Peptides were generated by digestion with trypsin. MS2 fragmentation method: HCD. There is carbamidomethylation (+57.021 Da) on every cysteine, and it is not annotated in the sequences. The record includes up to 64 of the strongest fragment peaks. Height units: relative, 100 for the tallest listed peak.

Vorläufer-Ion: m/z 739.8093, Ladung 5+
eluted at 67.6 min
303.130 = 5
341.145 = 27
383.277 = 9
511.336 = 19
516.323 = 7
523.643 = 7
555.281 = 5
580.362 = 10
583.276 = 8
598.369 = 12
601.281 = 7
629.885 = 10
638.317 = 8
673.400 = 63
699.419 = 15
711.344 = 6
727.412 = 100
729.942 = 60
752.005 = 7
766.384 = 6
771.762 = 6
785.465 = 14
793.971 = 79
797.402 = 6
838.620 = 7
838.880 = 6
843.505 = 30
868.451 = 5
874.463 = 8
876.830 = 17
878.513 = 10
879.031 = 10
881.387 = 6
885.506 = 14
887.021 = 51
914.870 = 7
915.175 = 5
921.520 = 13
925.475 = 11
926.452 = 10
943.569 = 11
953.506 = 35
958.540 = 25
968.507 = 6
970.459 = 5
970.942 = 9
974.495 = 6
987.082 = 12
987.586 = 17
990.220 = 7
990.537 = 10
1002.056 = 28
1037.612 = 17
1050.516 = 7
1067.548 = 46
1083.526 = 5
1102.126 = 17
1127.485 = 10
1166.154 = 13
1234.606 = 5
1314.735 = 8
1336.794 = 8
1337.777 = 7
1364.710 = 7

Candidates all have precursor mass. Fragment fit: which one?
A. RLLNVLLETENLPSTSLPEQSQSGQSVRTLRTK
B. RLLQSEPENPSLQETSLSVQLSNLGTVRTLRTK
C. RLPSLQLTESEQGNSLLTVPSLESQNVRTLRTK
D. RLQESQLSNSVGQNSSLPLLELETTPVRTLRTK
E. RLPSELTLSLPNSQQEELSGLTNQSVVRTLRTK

Answer: B
b and y ions that find a matching peak: 1 for A, 21 for B, 1 for C, 0 for D and 1 for E.

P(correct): 0.99
Peak assignments: y9++ (516.323), y11++ (629.885), y12++ (673.400), y13++ (729.942), y14++ (793.971), y15++ (843.505), y16++ (887.021), y17++ (943.569), y18++ (987.082), y19++ (1037.612), y20++ (1102.126), y21++ (1166.154), y24++ (1314.735), y24+++ (876.830), b3 (383.277), b4 (511.336), b5 (598.369), b6 (727.412), b8 (953.506), b9 (1067.548), b12 (1364.710), y14-NH3++ (785.465), y16-NH3++ (878.513), b5-H2O (580.362), b9-NH3 (1050.516), b11-NH3 (1234.606), a6 (699.419), int PEN (341.145), int PSLQE (555.281), int PENPSL (638.317), y18++ M+1 (987.586)